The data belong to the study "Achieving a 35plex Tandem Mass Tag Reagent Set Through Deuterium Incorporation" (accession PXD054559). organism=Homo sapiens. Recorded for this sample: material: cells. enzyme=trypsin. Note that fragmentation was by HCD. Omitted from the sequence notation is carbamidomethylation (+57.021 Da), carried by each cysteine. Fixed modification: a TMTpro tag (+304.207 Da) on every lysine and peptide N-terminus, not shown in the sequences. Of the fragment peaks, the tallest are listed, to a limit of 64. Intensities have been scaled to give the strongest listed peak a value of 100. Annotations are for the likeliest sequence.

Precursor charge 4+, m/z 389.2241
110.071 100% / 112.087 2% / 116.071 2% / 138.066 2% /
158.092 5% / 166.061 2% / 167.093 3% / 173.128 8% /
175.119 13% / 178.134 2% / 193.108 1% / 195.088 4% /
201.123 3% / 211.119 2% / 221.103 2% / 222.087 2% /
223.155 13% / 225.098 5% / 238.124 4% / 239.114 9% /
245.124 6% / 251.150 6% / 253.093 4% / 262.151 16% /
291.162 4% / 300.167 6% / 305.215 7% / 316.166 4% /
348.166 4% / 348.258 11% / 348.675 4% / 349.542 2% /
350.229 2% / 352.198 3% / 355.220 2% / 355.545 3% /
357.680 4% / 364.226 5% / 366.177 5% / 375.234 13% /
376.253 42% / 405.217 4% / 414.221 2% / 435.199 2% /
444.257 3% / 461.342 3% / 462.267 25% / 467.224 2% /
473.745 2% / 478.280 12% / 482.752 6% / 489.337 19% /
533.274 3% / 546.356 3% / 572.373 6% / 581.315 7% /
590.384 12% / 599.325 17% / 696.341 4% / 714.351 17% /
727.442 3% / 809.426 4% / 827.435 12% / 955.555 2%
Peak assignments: 175.12 (y1), 262.15 (y2), 375.23 (y3), 462.27 (y4), 599.33 (y5), 300.17 (y5++), 714.35 (y6), 357.68 (y6++), 827.44 (y7), 414.22 (y7++), 482.75 (y8++), 533.27 (y9++), 376.25 (b1), 489.34 (b2), 590.38 (b3), 727.44 (b4), 364.23 (b4++), 955.56 (b6), 478.28 (b6++), 158.09 (y1-NH3), 245.12 (y2-NH3), 444.26 (y4-H2O), 581.32 (y5-H2O), 291.16 (y5-H2O++), 696.34 (y6-H2O), 348.68 (y6-H2O++), 809.43 (y7-H2O), 405.22 (y7-H2O++), 473.75 (y8-H2O++), 572.37 (b3-H2O), 355.22 (b4-H2O++), 348.26 (a1), 461.34 (a2), 173.13 (internal SL-CO), 201.12 (internal SL), 211.12 (internal TH-CO), 221.10 (internal TH-H2O), 223.16 (internal HI-CO), 225.10 (internal HS), 239.11 (internal TH), 251.15 (internal HI), 253.09 (internal DH), 352.20 (internal LTH), 366.18 (internal HID), 467.22 (internal THID), 110.07 (imm(H)), 112.09 (imm(R-NH3)), 305.22 (cleaved tag)
Proposed sequence: ALTHIDHSLSR
Probability: 99%
Modifications: only the fixed ones | Chemical formula: C61[13C]7H113N19[15N]2O20 | Calculated monoisotopic mass: 1552.8646 Da | Matched intensity: 91% | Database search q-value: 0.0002 | Protein match: Methionine--tRNA ligase, cytoplasmic (MARS1, P56192) | Precursor neutral mass: 1552.867 Da | Residues whose order the peaks leave open: none